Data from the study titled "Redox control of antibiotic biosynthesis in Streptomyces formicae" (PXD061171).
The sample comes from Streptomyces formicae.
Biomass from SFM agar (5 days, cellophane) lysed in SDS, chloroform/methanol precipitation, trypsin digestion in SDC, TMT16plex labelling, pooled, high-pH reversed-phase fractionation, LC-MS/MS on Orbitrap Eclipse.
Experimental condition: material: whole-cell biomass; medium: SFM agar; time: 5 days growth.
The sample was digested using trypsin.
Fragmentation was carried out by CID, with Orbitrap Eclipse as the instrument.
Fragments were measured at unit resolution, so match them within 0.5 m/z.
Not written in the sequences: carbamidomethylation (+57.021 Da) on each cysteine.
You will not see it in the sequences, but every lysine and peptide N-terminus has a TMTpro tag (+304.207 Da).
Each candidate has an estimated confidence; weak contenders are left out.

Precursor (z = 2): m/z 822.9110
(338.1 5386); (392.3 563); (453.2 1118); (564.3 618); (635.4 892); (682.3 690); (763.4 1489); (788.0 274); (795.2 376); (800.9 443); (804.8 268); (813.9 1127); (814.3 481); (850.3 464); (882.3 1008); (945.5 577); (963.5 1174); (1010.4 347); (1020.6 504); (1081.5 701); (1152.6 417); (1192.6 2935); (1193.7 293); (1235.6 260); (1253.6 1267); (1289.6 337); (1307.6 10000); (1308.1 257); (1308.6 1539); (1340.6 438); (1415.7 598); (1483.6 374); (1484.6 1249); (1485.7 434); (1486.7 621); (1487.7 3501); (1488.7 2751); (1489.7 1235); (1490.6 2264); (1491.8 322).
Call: STAAQSLGGDDYR (high)
PTMs: only the fixed ones | Molecular formula: C62[13C]7H110N18[15N]2O26 | Calculated mass: 1643.8076 Da | Mass error: -0.1 ppm | Bonds covered: 10 of 12 | Protein's organism: Streptomyces formicae | Precursor neutral mass: 1643.807 Da | Residues the ladder does not order: G9-D10, Y12-R13
Labelled peaks:
(338.1 5386) y_2; (392.3 563) b_1; (453.2 1118) y_3; (564.3 618) b_3; (635.4 892) b_4; (682.3 690) y_6; (763.4 1489) b_5; (788.0 274) n/a; (795.2 376) n/a; (800.9 443) n/a; (804.8 268) n/a; (813.9 1127) prec-H2O++; (814.3 481) n/a; (850.3 464) b_6; (882.3 1008) y_8; (945.5 577) b_7-H2O; (963.5 1174) b_7; (1010.4 347) y_9; (1020.6 504) b_8; (1081.5 701) y_10; (1152.6 417) y_11; (1192.6 2935) b_10; (1193.7 293) b_10 isotope; (1235.6 260) y_12-H2O; (1253.6 1267) y_12; (1289.6 337) b_11-H2O; (1307.6 10000) b_11; (1308.1 257) n/a; (1308.6 1539) n/a; (1340.6 438) n/a; (1415.7 598) n/a; (1483.6 374) n/a; (1484.6 1249) n/a; (1485.7 434) n/a; (1486.7 621) n/a; (1487.7 3501) n/a; (1488.7 2751) n/a; (1489.7 1235) n/a; (1490.6 2264) n/a; (1491.8 322) n/a.